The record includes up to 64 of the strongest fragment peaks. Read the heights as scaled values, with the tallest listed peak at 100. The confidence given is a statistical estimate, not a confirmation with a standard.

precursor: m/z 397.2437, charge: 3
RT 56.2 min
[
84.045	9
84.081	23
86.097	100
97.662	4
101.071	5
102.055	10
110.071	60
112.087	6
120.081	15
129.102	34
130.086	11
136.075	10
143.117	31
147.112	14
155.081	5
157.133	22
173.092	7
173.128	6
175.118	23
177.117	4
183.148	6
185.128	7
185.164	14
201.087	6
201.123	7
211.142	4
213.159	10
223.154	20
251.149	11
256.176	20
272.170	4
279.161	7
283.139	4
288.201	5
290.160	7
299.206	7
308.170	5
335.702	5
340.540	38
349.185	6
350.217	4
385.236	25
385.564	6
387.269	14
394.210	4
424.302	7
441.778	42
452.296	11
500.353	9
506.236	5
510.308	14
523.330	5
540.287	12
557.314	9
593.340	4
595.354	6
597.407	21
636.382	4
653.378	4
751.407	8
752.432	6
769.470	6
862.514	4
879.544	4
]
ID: GIHIVIPRER
Conf.: 99%
Other contenders: none
PTMs: none; Formula: C53H92N18O13; Monoisotopic mass: 1188.7091 Da; Mass error: +0.1 ppm; Backbone bonds with an ion: 6 of 9; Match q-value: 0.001; Neutral mass: 1188.709 Da
Marked peaks: immonium E-H2O at 84.05 | immonium L/I at 86.10 | immonium E at 102.06 | immonium H at 110.07 | immonium R-NH3 at 112.09 | a2 at 143.12 | y1 at 175.12 | int. IP-CO at 183.15 | int. IV-CO at 185.16 | int. IP at 211.14 | int. IV at 213.16 | int. IH-CO at 223.15 | int. IH at 251.15 | y4++ at 279.16 | b3-H2O at 290.16 | b3 at 308.17 | y5++ at 335.70 | y8+++ at 340.54 | int. HIV at 350.22 | y6++ at 385.24 | y7++ at 441.78 | y8++ at 510.31 | y4-NH3 at 540.29 | y4 at 557.31 | y5-NH3 at 653.38 | y6-NH3 at 752.43 | y6 at 769.47

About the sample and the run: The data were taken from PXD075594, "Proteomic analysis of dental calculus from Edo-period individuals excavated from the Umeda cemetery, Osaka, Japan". enzyme=trypsin. Fragmentation was carried out by HCD, with Q Exactive Plus as the instrument.